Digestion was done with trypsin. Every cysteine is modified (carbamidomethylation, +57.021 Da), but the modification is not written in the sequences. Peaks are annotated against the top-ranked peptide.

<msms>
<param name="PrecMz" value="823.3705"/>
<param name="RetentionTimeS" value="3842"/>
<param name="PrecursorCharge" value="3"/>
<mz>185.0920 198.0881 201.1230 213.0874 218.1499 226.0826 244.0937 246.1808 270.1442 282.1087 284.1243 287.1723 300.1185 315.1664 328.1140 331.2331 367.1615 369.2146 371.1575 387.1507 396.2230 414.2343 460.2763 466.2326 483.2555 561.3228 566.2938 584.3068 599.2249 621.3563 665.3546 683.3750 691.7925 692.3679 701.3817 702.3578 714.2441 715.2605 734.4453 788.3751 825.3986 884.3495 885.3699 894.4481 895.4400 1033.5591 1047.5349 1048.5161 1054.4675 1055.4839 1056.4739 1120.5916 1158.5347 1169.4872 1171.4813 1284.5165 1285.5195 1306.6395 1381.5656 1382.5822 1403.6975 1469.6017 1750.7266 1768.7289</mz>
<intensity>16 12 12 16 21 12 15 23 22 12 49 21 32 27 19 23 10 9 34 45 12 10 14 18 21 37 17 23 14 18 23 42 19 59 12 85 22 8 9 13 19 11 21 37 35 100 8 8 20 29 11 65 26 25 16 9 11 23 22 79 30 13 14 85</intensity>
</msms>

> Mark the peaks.
198.0881 = b3-H2O+, 201.1230 = y2-NH3+, 218.1499 = y2+, 282.1087 = internal PSD-H2O, 287.1723 = a4+, 300.1185 = internal PSD, 315.1664 = b4+, 328.1140 = internal PDD, 331.2331 = y3+, 387.1507 = internal PSDS, 396.2230 = b5-H2O+, 414.2343 = b5+, 460.2763 = y4+, 561.3228 = y5+, 584.3068 = b7-H2O+, 683.3750 = b8-H2O+, 692.3679 = y6+, 701.3817 = b8+, 884.3495 = y16++, 894.4481 = y8+, 1054.4675 = y9+, 1169.4872 = y10+, 1284.5165 = y11+, 1285.5195 = y11+ 13C, 1381.5656 = y12+

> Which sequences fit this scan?
GTGVVTSVPSDSPDDCAMMTELAK
ID confidence: 99%